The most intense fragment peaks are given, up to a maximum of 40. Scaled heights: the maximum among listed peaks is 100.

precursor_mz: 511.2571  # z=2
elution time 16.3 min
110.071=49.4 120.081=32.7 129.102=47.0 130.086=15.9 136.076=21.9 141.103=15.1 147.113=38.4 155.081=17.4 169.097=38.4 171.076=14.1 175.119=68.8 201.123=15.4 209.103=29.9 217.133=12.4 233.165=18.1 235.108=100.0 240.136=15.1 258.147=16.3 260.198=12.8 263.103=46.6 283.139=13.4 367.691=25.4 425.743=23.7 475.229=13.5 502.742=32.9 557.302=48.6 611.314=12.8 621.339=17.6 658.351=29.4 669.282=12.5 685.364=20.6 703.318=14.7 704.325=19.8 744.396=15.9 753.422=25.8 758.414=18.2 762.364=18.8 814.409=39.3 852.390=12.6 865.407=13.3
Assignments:
mz,ion
175.119,y1 +R
621.339,y5
865.407,y7 +ED
502.742,parent-NH3++
120.081,imm. F
Top candidate: REDLGFER (confidence 0.90)
Mods: none
Chemical formula: C43H68N14O15
Monoisotopic mass: 1020.4989 Da
Error: +0.8 ppm
Matched intensity: 16%
Cleavages seen: 3 of 7
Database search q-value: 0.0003
Protein match: SAFB-like transcription modulator (SLTM, A0A3Q1NB02)
Location: 811-818
Protein's organism: Bos taurus

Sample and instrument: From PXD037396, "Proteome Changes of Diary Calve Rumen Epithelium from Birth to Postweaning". Origin (species): Bos taurus. Experimental condition: strain: Holstein; material: rumen epithelium. Proteolysis was carried out with trypsin. Run on Q Exactive HF, fragmented with HCD.